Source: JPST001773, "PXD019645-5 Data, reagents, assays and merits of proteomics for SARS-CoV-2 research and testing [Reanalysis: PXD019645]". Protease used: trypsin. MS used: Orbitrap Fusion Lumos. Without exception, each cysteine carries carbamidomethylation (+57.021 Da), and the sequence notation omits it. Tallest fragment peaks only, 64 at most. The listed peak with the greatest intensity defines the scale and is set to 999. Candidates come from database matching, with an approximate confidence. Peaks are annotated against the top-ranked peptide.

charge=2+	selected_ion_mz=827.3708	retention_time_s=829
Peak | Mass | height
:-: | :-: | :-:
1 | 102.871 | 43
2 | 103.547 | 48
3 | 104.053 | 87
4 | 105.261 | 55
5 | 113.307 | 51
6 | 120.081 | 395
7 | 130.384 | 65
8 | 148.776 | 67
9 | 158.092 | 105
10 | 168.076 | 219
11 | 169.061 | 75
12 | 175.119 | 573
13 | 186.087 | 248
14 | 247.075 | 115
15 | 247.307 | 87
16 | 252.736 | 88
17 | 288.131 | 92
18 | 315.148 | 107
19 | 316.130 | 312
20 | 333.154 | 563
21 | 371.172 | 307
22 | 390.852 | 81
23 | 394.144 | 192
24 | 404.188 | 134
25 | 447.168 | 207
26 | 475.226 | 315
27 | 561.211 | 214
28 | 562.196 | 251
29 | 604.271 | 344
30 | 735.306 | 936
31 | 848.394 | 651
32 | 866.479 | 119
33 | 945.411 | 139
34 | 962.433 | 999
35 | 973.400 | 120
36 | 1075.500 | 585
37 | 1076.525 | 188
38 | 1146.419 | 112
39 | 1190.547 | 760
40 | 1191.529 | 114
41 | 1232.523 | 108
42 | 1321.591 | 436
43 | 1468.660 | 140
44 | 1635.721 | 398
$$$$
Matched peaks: [(175.119, "y1 +R"), (404.188, "y3 +ND"), (475.226, "y4 +A"), (604.271, "y5 +E"), (735.306, "y6 +M"), (848.394, "y7 +L"), (962.433, "y8 +N"), (1190.547, "y10 +DL"), (1321.591, "y11 +M"), (1468.660, "y12 +F"), (186.087, "b2 +QG"), (333.154, "b3 +F"), (945.411, "y8-NH3"), (168.076, "b2-H2O"), (169.061, "b2-NH3"), (315.148, "b3-H2O"), (316.130, "b3-NH3"), (447.168, "b4-NH3"), (561.211, "b5-H2O"), (562.196, "b5-NH3"), (158.092, "a2"), (247.075, "internal MD"), (394.144, "internal FMD"), (104.053, "M immonium"), (120.081, "F immonium")]
Likeliest peptide: QGFMDLNLMEANDR (0.99)
Molecular formula: C68H108N20O24S2
Error: -1.0 ppm
Share of listed intensity explained: 76%